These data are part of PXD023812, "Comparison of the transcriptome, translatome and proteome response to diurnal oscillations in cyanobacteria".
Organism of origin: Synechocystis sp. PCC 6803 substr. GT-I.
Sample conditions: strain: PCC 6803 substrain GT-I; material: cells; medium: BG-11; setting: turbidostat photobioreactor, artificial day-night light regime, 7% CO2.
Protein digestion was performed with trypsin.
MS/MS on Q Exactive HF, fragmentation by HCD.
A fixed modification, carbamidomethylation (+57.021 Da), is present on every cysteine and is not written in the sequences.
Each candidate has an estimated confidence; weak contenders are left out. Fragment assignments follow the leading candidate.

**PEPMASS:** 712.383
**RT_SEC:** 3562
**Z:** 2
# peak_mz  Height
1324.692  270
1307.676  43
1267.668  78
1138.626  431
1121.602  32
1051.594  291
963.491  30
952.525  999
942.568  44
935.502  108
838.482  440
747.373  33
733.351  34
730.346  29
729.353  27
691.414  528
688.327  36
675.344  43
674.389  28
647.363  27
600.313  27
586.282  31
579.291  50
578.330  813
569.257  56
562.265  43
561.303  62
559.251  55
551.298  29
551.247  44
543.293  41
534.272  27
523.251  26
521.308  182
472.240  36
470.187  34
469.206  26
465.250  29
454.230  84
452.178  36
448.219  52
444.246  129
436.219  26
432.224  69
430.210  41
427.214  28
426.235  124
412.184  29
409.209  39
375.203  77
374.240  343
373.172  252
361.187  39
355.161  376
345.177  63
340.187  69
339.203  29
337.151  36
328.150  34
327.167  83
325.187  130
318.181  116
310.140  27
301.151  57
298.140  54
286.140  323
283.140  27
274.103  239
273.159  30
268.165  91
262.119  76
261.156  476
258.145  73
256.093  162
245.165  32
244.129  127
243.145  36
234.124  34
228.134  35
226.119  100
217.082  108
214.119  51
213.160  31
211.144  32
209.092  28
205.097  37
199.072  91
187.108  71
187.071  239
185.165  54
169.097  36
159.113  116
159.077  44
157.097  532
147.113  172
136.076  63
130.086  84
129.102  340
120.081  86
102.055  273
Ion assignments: E immonium at 102.06, F immonium at 120.08, a2 at 129.10, y1-NH3 at 130.09, y1 at 147.11, b2 at 157.10, int. GE-CO at 159.08, int. SV-CO at 159.11, int. SV-H2O at 169.10, int. GE at 187.07, int. SV at 187.11, int. ES-H2O at 199.07, int. GF at 205.10, int. VN at 214.12, int. ES at 217.08, int. LN at 228.13, int. NF-CO at 234.12, y2-H2O at 243.15, y2-NH3 at 244.13, int. GES-H2O at 256.09, a3 at 258.15, y2 at 261.16, int. NF at 262.12, int. GES at 274.10, int. SVN-H2O at 283.14, b3 at 286.14, int. SVN at 301.15, int. FLG at 318.18, a4 at 345.18, b4-H2O at 355.16, int. VNF at 361.19, b4 at 373.17, y3 at 374.24, int. NFL at 375.20, int. NFLG at 432.22, a5 at 444.25, int. SVNF at 448.22, b5-H2O at 454.23, int. FLGF at 465.25, b5 at 472.24, y4 at 521.31, y5-NH3 at 561.30, b6-NH3 at 569.26, y5 at 578.33, b6 at 586.28, y6-NH3 at 674.39, y6 at 691.41, b7 at 733.35, y7 at 838.48, y8-NH3 at 935.50, y8 at 952.53, y9 at 1051.59, y10-NH3 at 1121.60, y10 at 1138.63, y11 at 1267.67, y12 at 1324.69
Match: VGESVNFLGFLNK, probability 0.99
Modified residues: none; Elemental formula: C66H102N16O19; Theoretical neutral mass: 1422.7507 Da; Intensity explained: 84%; Bond coverage: 12 of 12; Species: Synechocystis sp.; Order taken from the database: none